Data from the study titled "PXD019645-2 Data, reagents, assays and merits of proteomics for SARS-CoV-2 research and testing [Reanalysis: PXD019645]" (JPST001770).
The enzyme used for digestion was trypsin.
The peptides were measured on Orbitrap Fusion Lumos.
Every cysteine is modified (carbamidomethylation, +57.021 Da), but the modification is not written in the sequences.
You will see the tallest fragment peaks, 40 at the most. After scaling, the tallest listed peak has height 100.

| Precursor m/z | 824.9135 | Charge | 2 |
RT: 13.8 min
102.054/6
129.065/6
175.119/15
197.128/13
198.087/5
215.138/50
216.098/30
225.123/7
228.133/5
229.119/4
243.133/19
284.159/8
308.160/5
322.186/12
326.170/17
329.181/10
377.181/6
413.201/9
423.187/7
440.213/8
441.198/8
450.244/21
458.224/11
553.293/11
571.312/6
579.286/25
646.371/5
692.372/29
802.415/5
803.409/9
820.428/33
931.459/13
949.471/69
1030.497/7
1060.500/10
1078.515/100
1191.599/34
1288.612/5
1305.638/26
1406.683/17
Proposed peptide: EITNLEEQLEQFR - 0.99
Mods: none; Molecular formula: C71H113N19O26; Theoretical neutral mass: 1647.8104 Da; Error: +1.2 ppm; Explained intensity: 90%; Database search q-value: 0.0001; Precursor neutral mass: 1647.812 Da
Matched peaks: 1078.515 is y8; 949.471 is y7; 215.138 is a2; 1191.599 is y9; 820.428 is y6; 216.098 is internal TN; 692.372 is y5; 1305.638 is y10; 579.286 is y4; 450.244 is y3; 243.133 is b2; 1406.683 is y11; 326.170 is b3-H2O; 175.119 is y1; 931.459 is y7-H2O; 322.186 is y2; 458.224 is b4; 553.293 is b5-H2O; 1060.500 is y8-H2O; 329.181 is internal ITN; 803.409 is y6-NH3; 440.213 is b4-H2O; 441.198 is b4-NH3; 225.123 is b2-H2O; 571.312 is b5; 102.054 is a1; 228.133 is internal NL; 1288.612 is y10-NH3; 198.087 is internal TN-H2O; 802.415 is y6-H2O